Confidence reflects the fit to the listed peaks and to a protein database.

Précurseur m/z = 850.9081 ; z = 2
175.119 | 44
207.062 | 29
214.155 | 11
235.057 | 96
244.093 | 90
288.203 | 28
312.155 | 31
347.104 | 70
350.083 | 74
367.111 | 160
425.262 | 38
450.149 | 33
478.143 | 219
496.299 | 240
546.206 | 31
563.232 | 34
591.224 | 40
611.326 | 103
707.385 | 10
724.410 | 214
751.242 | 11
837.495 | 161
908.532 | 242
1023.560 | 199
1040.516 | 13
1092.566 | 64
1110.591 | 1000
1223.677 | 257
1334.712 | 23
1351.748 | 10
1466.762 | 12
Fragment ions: 175.119: y_1+ +R; 288.203: y_2+ +L; 425.262: y_3+ +H; 496.299: y_4+ +A; 611.326: y_5+ +D; 724.410: y_6+ +L; 837.495: y_7+ +I; 908.532: y_8+ +A; 1023.560: y_9+ +D; 1110.591: y_10+ +S; 1223.677: y_11+ +I; 1466.762: y_13+ +DQ; 235.057: b_2+ +MC; 350.083: b_3+ +D; 478.143: b_4+ +Q; 591.224: b_5+ +I; 707.385: y_6-NH3+; 1334.712: y_12-NH3+; 207.062: a_2+; 450.149: a_4+; 563.232: a_5+; 244.093: int(DQ); 347.104: int(CDQ)
Sequence: MCDQISDAILDAHLR
Probability correct: 99%
Modifications: none
Theoretical neutral mass: 1699.8022 Da
Explained intensity: 91%
Bond coverage: 13 of 14
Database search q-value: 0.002
Measured neutral mass: 1699.802 Da
Order taken from the database: M1-C2

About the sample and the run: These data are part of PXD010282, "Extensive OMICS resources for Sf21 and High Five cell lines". Species in the dataset: Spodoptera frugiperda and Trichoplusia ni. Peptides were generated by digestion with trypsin. These are deconvoluted peaks, so an ion of higher charge, the precursor included, can appear at its 1+ m/z.